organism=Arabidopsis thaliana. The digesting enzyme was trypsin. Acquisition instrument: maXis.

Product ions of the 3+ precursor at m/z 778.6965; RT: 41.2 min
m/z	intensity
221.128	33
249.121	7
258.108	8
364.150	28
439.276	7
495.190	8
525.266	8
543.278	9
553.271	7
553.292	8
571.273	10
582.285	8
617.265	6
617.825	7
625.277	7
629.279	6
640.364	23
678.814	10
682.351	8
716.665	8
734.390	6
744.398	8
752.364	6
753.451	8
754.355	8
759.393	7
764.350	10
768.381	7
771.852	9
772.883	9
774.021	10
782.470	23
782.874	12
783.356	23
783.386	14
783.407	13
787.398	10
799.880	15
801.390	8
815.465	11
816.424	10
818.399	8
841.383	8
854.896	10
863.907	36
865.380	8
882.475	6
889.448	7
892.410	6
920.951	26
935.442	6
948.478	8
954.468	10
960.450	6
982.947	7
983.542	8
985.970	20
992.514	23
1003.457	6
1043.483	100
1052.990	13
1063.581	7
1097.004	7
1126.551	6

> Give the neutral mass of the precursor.
2333.068 Da, i.e. (m/z − 1.00728) × 3.

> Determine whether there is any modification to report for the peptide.
No reportable modification.

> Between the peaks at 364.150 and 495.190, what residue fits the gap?
For a gap of 131.040, the match is methionine (M), with residue mass 131.040.

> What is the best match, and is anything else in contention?
1. TFDMIQEISESENKEDYKK | almost certain, 99%

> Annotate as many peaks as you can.
221.128 a2+, 249.121 b2+, 364.150 b3+, 495.190 b4+, 553.292 y4+, 678.814 y11++, 799.880 y13++, 854.896 y14-H2O++, 863.907 y14++, 865.380 b7+, 960.450 b8-H2O+, 985.970 y16++, 1043.483 y17++

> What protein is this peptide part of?
Heat shock protein 90-5, chloroplastic (HSP90-5, Q9SIF2), residues 461 to 479 (not unique: other genes encoding it, 2).

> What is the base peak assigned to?
m/z: 1043.483 | Ion: y17++ | Description: the last 17 residues (DMIQEISESENKEDYKK), charge 2+